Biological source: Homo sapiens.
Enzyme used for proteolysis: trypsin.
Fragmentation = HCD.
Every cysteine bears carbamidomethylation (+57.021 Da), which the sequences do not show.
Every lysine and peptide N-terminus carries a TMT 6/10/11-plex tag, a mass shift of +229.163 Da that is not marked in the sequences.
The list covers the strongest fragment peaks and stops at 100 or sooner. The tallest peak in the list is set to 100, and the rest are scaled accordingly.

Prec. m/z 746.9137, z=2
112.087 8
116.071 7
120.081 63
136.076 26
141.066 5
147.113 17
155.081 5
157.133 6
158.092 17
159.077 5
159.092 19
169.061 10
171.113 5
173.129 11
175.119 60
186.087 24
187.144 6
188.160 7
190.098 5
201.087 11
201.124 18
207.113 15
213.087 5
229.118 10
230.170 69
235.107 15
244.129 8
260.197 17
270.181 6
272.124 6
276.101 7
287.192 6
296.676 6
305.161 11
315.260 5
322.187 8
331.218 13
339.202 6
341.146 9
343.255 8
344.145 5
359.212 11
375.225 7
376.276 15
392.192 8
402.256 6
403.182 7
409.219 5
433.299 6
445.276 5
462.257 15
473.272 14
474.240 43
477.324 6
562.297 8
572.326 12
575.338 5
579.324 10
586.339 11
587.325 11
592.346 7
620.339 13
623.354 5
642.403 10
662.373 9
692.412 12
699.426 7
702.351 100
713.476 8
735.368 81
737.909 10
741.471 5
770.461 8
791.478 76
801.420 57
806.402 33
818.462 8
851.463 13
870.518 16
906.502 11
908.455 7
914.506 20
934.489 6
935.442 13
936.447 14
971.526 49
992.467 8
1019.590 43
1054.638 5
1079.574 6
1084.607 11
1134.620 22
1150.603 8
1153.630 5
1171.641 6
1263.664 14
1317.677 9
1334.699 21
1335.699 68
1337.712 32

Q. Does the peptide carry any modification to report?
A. No, nothing to report.

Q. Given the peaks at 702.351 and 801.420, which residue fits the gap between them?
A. The match is valine (V): gap 99.069, residue mass 99.068.

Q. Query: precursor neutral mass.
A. The calculation (m/z − 1.00728) × 2 returns 1491.813 Da.

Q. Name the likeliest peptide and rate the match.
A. EDLDVLGLSFR
Chance of being right: 99%

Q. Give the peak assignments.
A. R-NH3 immonium = 112.087, F immonium = 120.081, y1-NH3 = 158.092, int(LG) = 171.113, int(LS-CO) = 173.129, y1 = 175.119, int(LS) = 201.124, int(SF-CO) = 207.113, int(DL) = 229.118, whole tag = 230.170, int(SF) = 235.107, int(VLG) = 270.181, y2-NH3 = 305.161, y2 = 322.187, a1 = 331.218, int(DLD) = 344.145, b1 = 359.212, y3-NH3 = 392.192, y3 = 409.219, b2 = 474.240, y5-NH3 = 562.297, y5 = 579.324, b3 = 587.325, y6 = 692.412, b4 = 702.351, precursor-H2O(2+) = 737.909, y7 = 791.478, b5 = 801.420, y8 = 906.502, b6 = 914.506, b7 = 971.526, y9 = 1019.590, b8 = 1084.607, y10 = 1134.620, b9-H2O = 1153.630, b9 = 1171.641

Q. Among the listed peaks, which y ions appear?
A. y1, y2, y3, y5, y6, y7, y8, y9 and y10.

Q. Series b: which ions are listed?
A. b1, b2, b3, b4, b5, b6, b7, b8 and b9.